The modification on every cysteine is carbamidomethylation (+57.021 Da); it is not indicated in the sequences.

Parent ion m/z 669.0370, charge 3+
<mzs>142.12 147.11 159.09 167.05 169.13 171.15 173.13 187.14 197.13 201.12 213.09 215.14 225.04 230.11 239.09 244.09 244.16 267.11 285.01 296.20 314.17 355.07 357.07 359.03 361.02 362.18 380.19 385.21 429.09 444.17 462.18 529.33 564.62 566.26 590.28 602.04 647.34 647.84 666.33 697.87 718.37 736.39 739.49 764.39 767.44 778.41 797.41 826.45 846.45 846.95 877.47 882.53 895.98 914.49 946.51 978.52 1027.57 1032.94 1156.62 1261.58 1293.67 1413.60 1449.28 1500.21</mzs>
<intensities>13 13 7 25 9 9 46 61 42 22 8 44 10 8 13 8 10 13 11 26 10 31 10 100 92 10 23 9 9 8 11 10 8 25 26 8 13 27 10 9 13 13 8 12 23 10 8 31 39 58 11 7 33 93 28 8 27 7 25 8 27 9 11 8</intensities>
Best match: ITVVDALHEIPVKKGEGAE
Conf.: 99%
Mods: none | Calculated mass: 2004.0892 Da | Explained intensity: 47% | Species: Homo sapiens | Neutral mass: 2004.089 Da | Order taken from the database: V4-L7, P11-V12, G15-E19
Assignments:
187.14: a2
197.13: b2-18
215.14: b2
244.09: int GEG
296.20: b3-18
314.17: int VVD
362.18: int LHE-18
380.19: int LHE
385.21: int VVDA
444.17: y5-18
462.18: y5
590.28: y6
647.34: y12^2+
718.37: y7
846.45: y16^2+
846.95: y16^2+ isotope
895.98: y17^2+
914.49: y9
946.51: y18^2+
978.52: b9
1027.57: y10
1156.62: y11
1293.67: y12

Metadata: The sample derives from Homo sapiens. Conditioned medium (secretome) from SILAC-labelled POPX2-knockdown and control MDA-MB-231 cells, mixed, fractionated into 10 fractions, digested and analysed by LC-MS/MS on a Q Exactive. Sample details: strain: MDA-MB-231; material: conditioned medium (secretome); method: SILAC, Q Exactive. The fragments were produced by HCD.